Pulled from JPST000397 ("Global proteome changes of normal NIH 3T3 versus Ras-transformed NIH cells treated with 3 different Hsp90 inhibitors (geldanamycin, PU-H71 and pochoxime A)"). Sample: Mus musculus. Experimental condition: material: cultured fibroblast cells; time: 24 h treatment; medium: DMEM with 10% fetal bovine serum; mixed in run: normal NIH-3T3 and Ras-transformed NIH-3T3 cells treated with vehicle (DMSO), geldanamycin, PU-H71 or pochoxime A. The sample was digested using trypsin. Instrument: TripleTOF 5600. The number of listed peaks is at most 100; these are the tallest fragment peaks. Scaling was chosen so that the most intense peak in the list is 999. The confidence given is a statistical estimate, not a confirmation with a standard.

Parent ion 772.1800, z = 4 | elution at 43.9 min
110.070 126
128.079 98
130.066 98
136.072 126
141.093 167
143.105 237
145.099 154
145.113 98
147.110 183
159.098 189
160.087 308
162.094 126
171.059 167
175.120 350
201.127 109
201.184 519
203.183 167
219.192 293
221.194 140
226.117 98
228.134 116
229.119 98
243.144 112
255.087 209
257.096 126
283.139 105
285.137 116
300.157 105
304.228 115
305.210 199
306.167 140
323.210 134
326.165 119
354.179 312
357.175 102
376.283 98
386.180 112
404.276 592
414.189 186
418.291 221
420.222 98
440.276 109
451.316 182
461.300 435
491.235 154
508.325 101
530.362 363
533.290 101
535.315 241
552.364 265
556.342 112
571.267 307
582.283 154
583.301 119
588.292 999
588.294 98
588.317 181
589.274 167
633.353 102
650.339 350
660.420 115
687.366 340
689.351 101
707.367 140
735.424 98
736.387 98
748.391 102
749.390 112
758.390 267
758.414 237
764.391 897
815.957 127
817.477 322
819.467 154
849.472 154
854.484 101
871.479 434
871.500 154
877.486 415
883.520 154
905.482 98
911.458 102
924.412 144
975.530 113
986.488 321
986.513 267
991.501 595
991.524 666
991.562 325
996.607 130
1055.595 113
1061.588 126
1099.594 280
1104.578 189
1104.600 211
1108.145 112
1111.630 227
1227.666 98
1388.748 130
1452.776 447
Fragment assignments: 175.120 = y1 | 491.235 = y4 | 588.292 = y5 | 687.366 = y6 | 758.390 = y7 | 871.479 = y8 | 986.513 = y9 | 1099.594 = y10 | 1227.666 = y11 | 1452.776 = y13 | 991.562 = y15^2 | 404.276 = b1 | 535.315 = b2 | 650.339 = b3 | 764.391 = b4 | 877.486 = b5 | 991.524 = b6 | 1104.600 = b7 | 817.477 = b9^2 | 571.267 = y5-NH3 | 376.283 = a1 | 283.139 = int PAN | 300.157 = int DIA | 354.179 = int PQQ | 357.175 = int QID
Rank 1: (+304.21)-VMDNLNLPK(+304.21)PQQIDIAVPANMR
Estimated probability: 99%
Runners-up: n/a
Chemical formula: C121[13C]14H229N37[15N]2O38S2
Share of listed intensity explained: 42%
Protein: Persulfide dioxygenase ETHE1, mitochondrial (Ethe1, Q9DCM0)
Protein positions: 225-246
Species: Mus musculus
Residues the ladder does not order: P8-K9, P10-Q11, A19-M21